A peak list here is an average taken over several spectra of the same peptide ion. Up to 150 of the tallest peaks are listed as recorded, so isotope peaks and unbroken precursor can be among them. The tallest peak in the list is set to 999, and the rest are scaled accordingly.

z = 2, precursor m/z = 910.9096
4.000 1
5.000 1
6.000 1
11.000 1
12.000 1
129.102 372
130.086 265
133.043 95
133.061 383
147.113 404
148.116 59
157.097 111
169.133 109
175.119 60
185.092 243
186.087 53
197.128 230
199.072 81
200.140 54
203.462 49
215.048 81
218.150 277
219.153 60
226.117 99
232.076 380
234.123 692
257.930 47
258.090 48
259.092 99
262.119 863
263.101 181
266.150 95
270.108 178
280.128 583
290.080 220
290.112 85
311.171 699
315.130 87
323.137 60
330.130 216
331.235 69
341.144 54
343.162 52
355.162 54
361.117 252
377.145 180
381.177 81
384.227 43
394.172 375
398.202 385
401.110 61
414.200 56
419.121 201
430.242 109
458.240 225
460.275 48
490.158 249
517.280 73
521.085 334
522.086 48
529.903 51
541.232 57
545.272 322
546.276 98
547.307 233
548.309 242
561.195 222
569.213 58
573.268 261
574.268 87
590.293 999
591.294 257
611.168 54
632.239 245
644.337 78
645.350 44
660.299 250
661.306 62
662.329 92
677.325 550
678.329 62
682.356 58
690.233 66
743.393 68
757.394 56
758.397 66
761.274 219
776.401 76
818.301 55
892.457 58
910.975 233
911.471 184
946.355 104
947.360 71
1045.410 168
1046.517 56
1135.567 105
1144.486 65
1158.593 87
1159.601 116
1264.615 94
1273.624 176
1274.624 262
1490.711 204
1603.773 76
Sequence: AC(+57.02)EEAAEGQVVSPVNFN
P(correct): 99%
Modifications: carbamidomethylation on C2
Calculated mass: 1819.8047 Da
Intensity explained: 53%
Bonds covered: 14 of 16
Organism: Escherichia coli
Stretches of unproven order: A1-C2, P13-V14
Interpreted peaks:
| m/z | ion |
|---|---|
| 133.043 | Imm-C(cam) |
| 133.061 | y1 |
| 232.076 | b2 |
| 262.119 | y2-H2O |
| 263.101 | y2-NH3 |
| 280.128 | y2 |
| 311.171 | int(PVN) |
| 315.130 | int(EGQ) |
| 330.130 | int(EEA) |
| 361.117 | b3 |
| 377.145 | y3-NH3 |
| 384.227 | int(GQVV) |
| 394.172 | y3 |
| 398.202 | int(SPVN) |
| 401.110 | int(C(+57.02)EE-H2O) |
| 414.200 | int(EGQV) |
| 419.121 | int(C(+57.02)EE) |
| 458.240 | int(PVNF) |
| 490.158 | b4 |
| 561.195 | b5 |
| 573.268 | y5-NH3 |
| 574.268 | y5-NH3 isotope |
| 590.293 | y5 |
| 591.294 | y5 isotope |
| 632.239 | b6 |
| 660.299 | y6-NH3 |
| 661.306 | y6-NH3 isotope |
| 677.325 | y6 |
| 678.329 | y6 isotope |
| 761.274 | b7 |
| 776.401 | y7 |
| 818.301 | b8 |
| 946.355 | b9 |
| 947.360 | b9 isotope |
| 1045.410 | b10 |
| 1144.486 | b11 |

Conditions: Organism(s): Escherichia coli. Fragmentation was carried out by HCD.